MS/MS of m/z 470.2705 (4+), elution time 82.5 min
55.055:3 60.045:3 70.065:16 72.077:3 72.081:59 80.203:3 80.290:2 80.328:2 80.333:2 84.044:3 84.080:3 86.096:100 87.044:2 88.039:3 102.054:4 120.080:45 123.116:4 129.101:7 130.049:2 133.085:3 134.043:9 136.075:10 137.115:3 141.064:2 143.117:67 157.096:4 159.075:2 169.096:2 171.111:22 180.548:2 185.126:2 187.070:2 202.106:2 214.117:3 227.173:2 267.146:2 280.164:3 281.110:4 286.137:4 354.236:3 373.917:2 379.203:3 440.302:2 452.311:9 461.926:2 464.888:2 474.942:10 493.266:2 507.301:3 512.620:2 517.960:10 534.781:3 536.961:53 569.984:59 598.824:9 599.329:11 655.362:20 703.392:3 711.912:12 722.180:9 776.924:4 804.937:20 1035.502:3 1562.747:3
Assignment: GLVGEIIKRFEQ[Deamidated]KGFR 99%
Molecular formula: C86H140N24O23 | Monoisotopic mass: 1877.0523 Da | Error: +0.3 ppm | Explained intensity: 80% | Bond coverage: 9 of 15 | Neutral mass: 1877.053 Da
Peak annotations: y3 = 379.203 | y4 = 507.301 | y8++ = 534.781 | y9++ = 598.824 | y10++ = 655.362 | y11++ = 711.912 | y11+++ = 474.942 | y12+++ = 517.960 | y13++ = 804.937 | y13+++ = 536.961 | y14+++ = 569.984 | b2 = 171.111 | y11-NH3++ = 703.392 | a2 = 143.117 | int. VG-CO = 129.101 | int. VG = 157.096 | int. GE-CO = 159.075 | int. GE = 187.070 | int. II = 227.173 | int. VGE = 286.137 | Imm-V = 72.081 | Imm-E-H2O = 84.044 | Imm-K-NH3 = 84.080 | Imm-L/I = 86.096 | Imm-E = 102.054 | Imm-F = 120.080 | y9++ iso1 = 599.329

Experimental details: Sampled organism(s): Homo sapiens. Conditions of this sample: strain: U2OS; material: cells; method: SILAC labelling, Q Exactive. Digestion enzyme: trypsin. The fragments were produced by HCD.